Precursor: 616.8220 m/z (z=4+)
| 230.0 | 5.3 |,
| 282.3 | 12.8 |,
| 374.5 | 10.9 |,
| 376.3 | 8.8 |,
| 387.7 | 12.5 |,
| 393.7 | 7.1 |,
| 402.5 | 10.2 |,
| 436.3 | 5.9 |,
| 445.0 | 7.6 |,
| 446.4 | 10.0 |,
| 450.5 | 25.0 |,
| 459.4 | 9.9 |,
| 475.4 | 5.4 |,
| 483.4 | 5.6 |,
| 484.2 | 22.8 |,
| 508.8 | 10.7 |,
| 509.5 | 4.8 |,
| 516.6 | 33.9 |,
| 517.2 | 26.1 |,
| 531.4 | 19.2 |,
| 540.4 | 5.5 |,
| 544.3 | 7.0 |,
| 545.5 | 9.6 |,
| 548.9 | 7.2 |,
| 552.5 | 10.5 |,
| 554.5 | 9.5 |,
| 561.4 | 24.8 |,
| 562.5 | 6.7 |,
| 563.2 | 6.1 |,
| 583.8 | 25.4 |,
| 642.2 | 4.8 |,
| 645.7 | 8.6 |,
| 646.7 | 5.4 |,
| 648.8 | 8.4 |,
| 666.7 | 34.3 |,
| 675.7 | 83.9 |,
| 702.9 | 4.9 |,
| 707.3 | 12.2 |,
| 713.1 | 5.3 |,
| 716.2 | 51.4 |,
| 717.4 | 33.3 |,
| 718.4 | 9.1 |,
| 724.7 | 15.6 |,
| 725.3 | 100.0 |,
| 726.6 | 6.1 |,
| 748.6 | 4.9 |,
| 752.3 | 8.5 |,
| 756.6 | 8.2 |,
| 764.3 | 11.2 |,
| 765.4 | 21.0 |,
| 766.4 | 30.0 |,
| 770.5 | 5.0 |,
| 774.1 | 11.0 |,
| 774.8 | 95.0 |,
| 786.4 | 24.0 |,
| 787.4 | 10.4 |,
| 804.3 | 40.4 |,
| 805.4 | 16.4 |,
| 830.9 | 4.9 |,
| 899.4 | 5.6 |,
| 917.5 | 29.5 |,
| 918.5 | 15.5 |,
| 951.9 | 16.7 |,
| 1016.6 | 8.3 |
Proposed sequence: (tmt)-VSDADSIVVIDTERGDMTRR, probability 99%
Elemental formula: C98[13C]4H175N30[15N]O37S | Calculated monoisotopic mass: 2463.2590 Da | Matched intensity: 51% | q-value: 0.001 | Source protein: Pyruvate kinase (PCAL00307_LOCUS4936, A0A7S3ZP39) | Residues: 410-429 | Taxon: Pelagomonas calceolata | Precursor neutral mass: 2463.259 Da | Residues the ladder does not order: V1-D3, A4-S6, I10-D11, T12-E13, R14-D16, M17-R19
Peak annotations: y(4)++ = 282.3, y(7)++ = 446.4, y(9)++ = 561.4, y(11)++ = 675.7, y(12)++ = 725.3, y(13)++ = 774.8, y(13)+++ = 516.6, y(14)++ = 830.9, y(14)+++ = 554.5, b(3)+ = 531.4, b(6)+ = 804.3, b(7)+ = 917.5, b(8)+ = 1016.6, b(16)++ = 951.9, b(19)+++ = 764.3, b(6)-H2O+ = 786.4, b(7)-H2O+ = 899.4, b(6)-H2O+ isotope = 787.4, b(6)+ isotope = 805.4, b(7)+ isotope = 918.5

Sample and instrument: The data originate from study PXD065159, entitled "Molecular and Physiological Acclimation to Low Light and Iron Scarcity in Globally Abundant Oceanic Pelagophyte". Sampled organism(s): Pelagomonas calceolata. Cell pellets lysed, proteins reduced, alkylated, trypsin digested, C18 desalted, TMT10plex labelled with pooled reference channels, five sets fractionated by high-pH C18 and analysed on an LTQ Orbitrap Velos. Sample details: strain: CCMP1756; material: cells; medium: Aquil synthetic seawater; mixed conditions: iron replete, deplete and resupply at high and low light, day and night, plus pooled reference; fraction: 3. Enzyme used for proteolysis: trypsin. How were the spectra acquired? On LTQ Orbitrap Velos, using CID. Fragment m/z values are accurate only to about 0.5.